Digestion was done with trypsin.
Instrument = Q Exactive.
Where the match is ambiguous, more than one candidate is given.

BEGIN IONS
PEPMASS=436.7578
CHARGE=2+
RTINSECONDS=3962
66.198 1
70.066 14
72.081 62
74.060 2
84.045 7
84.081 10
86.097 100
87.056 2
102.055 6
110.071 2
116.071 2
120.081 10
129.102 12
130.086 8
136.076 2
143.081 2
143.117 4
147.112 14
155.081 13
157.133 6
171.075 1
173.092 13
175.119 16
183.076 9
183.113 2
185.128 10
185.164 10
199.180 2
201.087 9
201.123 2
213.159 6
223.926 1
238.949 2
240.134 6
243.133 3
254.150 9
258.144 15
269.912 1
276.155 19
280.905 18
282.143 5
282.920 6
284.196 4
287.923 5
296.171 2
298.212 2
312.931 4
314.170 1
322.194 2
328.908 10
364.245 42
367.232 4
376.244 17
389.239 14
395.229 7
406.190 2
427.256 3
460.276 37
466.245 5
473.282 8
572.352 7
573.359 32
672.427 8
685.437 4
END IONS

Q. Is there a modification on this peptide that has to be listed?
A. None to report.

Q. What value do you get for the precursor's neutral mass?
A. 871.501 Da, i.e. (m/z − 1.00728) × 2.

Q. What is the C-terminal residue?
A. Lysine, written K.

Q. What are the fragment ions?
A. 147.112 y1, 276.155 y2, 389.239 y3, 460.276 y4, 573.359 y5, 672.427 y6, 201.087 b2, 129.102 y1-H2O, 130.086 y1-NH3, 258.144 y2-H2O, 183.076 b2-H2O, 282.143 b3-H2O, 395.229 b4-H2O, 102.055 a1, 173.092 a2, 157.133 internal LA-CO, 185.128 internal LA, 185.164 internal VL-CO, 213.159 internal VL, 243.133 internal IE, 284.196 internal AVL, 298.212 internal LAI, 314.170 internal AIE, 427.256 internal LAIE, 72.081 imm V, 84.045 imm E-H2O, 84.081 imm K-NH3, 86.097 imm L/I

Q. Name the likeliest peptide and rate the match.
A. EAVLAIEK (confident, 99%)

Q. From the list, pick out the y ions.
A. y1, y2, y3, y4, y5 and y6.

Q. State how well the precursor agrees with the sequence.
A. Theory gives m/z 436.7580; the error is then -0.5 ppm.

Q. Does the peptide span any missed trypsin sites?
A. No missed sites.

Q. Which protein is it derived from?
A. ADP-ribosylation factor-binding protein GGA1 (GGA1, Q06336), residues 59 to 66.